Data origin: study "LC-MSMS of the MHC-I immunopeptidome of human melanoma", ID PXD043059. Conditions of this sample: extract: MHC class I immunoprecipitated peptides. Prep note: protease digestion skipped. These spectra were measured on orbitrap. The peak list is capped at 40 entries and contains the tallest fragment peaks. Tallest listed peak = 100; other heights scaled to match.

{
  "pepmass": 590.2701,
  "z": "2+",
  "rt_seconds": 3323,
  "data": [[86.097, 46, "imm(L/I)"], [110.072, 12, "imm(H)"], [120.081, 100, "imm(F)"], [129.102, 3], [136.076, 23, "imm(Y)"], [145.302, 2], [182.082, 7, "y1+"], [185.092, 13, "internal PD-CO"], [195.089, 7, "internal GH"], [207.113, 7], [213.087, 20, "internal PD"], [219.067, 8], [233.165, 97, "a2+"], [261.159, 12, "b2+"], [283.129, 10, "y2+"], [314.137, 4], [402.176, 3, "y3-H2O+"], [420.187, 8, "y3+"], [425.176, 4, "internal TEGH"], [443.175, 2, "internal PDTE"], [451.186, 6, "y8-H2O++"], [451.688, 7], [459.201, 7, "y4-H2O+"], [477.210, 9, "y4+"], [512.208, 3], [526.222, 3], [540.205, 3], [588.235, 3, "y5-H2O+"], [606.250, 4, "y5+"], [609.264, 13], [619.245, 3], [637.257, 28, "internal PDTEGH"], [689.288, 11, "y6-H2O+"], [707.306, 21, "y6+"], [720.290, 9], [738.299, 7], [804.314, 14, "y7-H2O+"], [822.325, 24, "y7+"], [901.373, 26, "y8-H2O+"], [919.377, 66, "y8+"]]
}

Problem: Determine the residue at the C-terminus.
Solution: Tyrosine (Y).

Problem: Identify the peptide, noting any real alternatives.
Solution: FLPDTEGHTY
Confidence: 99%

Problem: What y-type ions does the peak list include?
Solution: y1, y2, y3, y4, y5, y6, y7 and y8.